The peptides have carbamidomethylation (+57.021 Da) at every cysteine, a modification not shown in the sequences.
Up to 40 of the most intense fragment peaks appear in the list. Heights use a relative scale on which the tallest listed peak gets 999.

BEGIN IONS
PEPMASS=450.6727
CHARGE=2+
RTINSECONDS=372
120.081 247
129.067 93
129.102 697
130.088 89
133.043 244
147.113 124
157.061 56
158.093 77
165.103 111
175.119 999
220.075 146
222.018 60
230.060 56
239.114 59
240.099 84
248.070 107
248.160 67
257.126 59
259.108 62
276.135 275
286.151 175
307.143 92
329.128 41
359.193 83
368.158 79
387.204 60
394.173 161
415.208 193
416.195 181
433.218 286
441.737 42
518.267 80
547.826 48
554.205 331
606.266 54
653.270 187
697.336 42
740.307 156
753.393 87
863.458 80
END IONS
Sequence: CSVCSCK (confidence 99%)
Elemental formula: C32H57N11O13S3
Monoisotopic mass: 899.3299 Da
Intensity explained: 39%
Cleavages seen: 6 of 6
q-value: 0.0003
Protein match: Protein kinase C-binding protein NELL1 (NELL1, Q92832)
Position in protein: 654-660
Protein's organism: Homo sapiens
Observed mass: 899.331 Da
Annotation: 147.113 [y1] | 307.143 [y2] | 394.173 [y3] | 554.205 [y4] | 653.270 [y5] | 740.307 [y6] | 248.070 [b2] | 129.102 [y1-18] | 130.088 [y1-17] | 230.060 [b2-18] | 329.128 [b3-18] | 133.043 [a1] | 220.075 [a2]

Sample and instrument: The sample was obtained from Homo sapiens. Experimental condition: material: laser-microdissected glomeruli (FFPE kidney biopsy). The protease used was trypsin.